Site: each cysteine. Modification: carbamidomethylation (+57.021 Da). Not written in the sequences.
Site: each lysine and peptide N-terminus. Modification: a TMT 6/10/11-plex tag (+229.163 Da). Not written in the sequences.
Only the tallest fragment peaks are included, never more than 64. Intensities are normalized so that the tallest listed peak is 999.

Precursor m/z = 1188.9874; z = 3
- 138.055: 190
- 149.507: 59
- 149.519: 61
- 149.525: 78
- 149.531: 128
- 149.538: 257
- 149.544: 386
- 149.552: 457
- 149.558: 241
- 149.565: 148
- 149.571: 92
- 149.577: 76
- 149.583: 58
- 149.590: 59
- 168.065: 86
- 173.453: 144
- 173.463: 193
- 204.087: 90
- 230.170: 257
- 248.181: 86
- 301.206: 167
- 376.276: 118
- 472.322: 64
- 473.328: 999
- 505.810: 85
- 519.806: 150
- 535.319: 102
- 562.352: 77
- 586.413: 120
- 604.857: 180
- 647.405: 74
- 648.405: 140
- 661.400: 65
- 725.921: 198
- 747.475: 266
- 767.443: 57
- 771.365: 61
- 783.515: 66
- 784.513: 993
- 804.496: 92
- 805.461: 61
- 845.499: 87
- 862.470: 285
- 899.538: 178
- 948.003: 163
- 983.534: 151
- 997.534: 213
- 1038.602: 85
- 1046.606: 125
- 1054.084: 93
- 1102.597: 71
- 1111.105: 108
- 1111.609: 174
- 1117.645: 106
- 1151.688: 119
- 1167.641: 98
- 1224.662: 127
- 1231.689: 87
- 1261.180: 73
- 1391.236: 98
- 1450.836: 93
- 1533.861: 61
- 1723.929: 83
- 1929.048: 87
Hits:
#1 APHLVGPHLGLETGN(deam)GGGVINLNAFDPTLPK	fairly high
PTMs: deamidation on N15
Elemental formula: C156[13C]8H260N40[15N]2O46
Precursor mass error: -2.9 ppm
Cleavages seen: 23 of 30
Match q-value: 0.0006
Observed mass: 3563.940 Da
Order not shown by the fragments: P2-H3, P7-H8, T13-N15, P27-T28
Assignments:
- 138.055: 190 (?)
- 149.507: 59 (?)
- 149.519: 61 (?)
- 149.525: 78 (?)
- 149.531: 128 (?)
- 149.538: 257 (?)
- 149.544: 386 (?)
- 149.552: 457 (?)
- 149.558: 241 (?)
- 149.565: 148 (?)
- 149.571: 92 (?)
- 149.577: 76 (?)
- 149.583: 58 (?)
- 149.590: 59 (?)
- 168.065: 86 (?)
- 173.453: 144 (?)
- 173.463: 193 (?)
- 204.087: 90 (?)
- 230.170: 257 (intact tag)
- 248.181: 86 (?)
- 301.206: 167 (b1)
- 376.276: 118 (y1)
- 472.322: 64 (?)
- 473.328: 999 (y2)
- 505.810: 85 (?)
- 519.806: 150 (b8(2+))
- 535.319: 102 (b3)
- 562.352: 77 (?)
- 586.413: 120 (y3)
- 604.857: 180 (b10(2+))
- 647.405: 74 (?)
- 648.405: 140 (b4)
- 661.400: 65 (b11(2+))
- 725.921: 198 (b12(2+))
- 747.475: 266 (b5)
- 767.443: 57 (b13-18(2+))
- 771.365: 61 (?)
- 783.515: 66 (?)
- 784.513: 993 (y5)
- 804.496: 92 (b6)
- 805.461: 61 (?)
- 845.499: 87 (?)
- 862.470: 285 (b15(2+))
- 899.538: 178 (y6)
- 948.003: 163 (b18(2+))
- 983.534: 151 (?)
- 997.534: 213 (b19(2+))
- 1038.602: 85 (b8)
- 1046.606: 125 (y7)
- 1054.084: 93 (b20(2+))
- 1102.597: 71 (b21-17(2+))
- 1111.105: 108 (b21(2+))
- 1111.609: 174 (b21(2+)+i)
- 1117.645: 106 (y8)
- 1151.688: 119 (b9)
- 1167.641: 98 (b22(2+))
- 1224.662: 127 (b23(2+))
- 1231.689: 87 (y9)
- 1261.180: 73 (?)
- 1391.236: 98 (b26(2+))
- 1450.836: 93 (b12)
- 1533.861: 61 (b13-18)
- 1723.929: 83 (b15)
- 1929.048: 87 (?)

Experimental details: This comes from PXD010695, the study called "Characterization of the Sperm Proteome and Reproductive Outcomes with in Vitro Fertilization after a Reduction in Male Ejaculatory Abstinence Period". This sample is of Homo sapiens origin. Sample details: material: sperm from semen; clinical group: normal. Cleavage enzyme: trypsin. Instrument: Orbitrap Fusion, HCD.